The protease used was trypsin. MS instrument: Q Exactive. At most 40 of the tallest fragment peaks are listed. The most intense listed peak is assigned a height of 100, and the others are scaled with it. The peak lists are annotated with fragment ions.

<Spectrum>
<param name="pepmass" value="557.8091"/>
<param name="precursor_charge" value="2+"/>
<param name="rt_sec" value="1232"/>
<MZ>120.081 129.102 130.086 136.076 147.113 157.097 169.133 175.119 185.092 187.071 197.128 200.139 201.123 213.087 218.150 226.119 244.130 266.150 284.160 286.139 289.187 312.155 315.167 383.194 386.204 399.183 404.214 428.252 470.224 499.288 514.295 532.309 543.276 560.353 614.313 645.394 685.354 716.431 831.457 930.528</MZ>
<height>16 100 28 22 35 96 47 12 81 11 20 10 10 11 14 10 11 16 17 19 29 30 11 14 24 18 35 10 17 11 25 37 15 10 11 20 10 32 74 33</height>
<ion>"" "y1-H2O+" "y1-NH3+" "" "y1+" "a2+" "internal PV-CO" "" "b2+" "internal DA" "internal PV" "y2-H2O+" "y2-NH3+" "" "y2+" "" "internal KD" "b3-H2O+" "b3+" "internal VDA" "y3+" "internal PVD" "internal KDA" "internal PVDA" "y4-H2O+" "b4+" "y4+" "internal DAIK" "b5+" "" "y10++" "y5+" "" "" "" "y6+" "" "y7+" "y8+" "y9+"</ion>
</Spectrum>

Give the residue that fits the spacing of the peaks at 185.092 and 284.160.
gap=99.068; residue=valine (V); residue mass=99.068

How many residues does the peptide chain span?
Its length is 11 residues.

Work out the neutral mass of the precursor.
Evaluating 2 × (m/z − 1.00728) gives 1113.604 Da.

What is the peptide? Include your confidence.
SPVDAIKDAAK
How sure: secure, 99%
Next best: none in contention

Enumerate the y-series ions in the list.
y1, y2, y3, y4, y5, y6, y7, y8, y9 and y10.

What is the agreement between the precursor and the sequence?
The calculated m/z equals 557.8088; accordingly, the error equals +0.6 ppm.

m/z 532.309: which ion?
The ion y5+ accounts for m/z 532.309: the last 5 residues (KDAAK), charge 1+.